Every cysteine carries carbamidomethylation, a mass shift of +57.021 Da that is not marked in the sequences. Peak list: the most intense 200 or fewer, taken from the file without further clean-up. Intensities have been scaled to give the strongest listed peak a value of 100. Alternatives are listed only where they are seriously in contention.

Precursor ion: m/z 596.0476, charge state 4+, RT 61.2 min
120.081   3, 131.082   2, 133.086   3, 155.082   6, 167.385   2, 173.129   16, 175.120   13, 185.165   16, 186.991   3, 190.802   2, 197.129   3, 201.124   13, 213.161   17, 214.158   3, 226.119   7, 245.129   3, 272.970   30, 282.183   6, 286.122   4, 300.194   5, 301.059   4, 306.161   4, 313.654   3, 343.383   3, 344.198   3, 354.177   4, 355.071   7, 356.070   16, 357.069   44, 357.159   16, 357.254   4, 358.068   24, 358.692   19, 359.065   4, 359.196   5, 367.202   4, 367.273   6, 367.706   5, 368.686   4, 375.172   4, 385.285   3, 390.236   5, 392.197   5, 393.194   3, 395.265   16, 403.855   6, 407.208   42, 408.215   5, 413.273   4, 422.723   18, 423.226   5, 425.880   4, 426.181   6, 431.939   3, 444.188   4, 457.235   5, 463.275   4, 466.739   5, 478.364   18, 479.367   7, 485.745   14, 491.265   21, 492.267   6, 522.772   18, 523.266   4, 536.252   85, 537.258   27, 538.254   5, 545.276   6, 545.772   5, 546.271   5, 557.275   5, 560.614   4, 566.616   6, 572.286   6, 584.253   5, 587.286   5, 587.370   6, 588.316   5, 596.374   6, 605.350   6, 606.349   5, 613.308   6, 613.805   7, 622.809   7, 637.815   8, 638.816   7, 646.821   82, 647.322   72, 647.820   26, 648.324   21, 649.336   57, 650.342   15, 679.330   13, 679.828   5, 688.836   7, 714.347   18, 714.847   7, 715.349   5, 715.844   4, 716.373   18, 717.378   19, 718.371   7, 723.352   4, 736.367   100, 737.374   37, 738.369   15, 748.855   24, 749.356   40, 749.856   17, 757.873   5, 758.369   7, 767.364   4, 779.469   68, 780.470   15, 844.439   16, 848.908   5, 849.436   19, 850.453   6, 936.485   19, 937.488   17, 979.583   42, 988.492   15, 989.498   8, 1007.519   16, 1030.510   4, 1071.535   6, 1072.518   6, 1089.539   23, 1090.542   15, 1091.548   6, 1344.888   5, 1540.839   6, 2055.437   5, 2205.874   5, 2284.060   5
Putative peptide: VPFFPQQSGTPGMASLSLETMR
Confidence in the match: high, 98%
PTMs: none
Elemental formula: C105H165N27O32S2
Intensity explained: 51%
Source protein: Ameloblastin (AMBN, Q9NP70)
Position in protein: 27-48
Ion assignments: 175.120 y1, 306.161 y2, 407.208 y3, 536.252 y4, 649.336 y5, 736.367 y6, 368.686 y6^2, 936.485 y8, 1007.519 y9, 646.821 y12^2, 197.129 b2, 344.198 b3, 491.265 b4, 588.316 b5, 716.373 b6, 844.439 b7, 988.492 b9, 1089.539 b10, 637.815 y12-H2O^2, 688.836 y13-NH3^2, 1071.535 b10-H2O, 1072.518 b10-NH3, 155.082 int(PG), 173.129 int(SL-CO), 201.124 int(SL), 226.119 int(PQ), 245.129 int(PF), 286.122 int(PGM), 354.177 int(PQQ), 357.159 int(PGMA), 359.196 int(ASLS), 392.197 int(PFF), 557.275 int(PGMASL), 120.081 immonium F, 408.215 y3 isotope, 492.267 b4 isotope, 537.258 y4 isotope, 647.322 y12^2 isotope, 647.820 y12^2 2nd isotope, 648.324 y12^2 3rd isotope, 650.342 y5 isotope, 737.374 y6 isotope, 937.488 y8 isotope, 989.498 b9 isotope, 1090.542 b10 isotope, 1091.548 b10 2nd isotope

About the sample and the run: Organism of origin: Homo sapiens. Fragmented using HCD.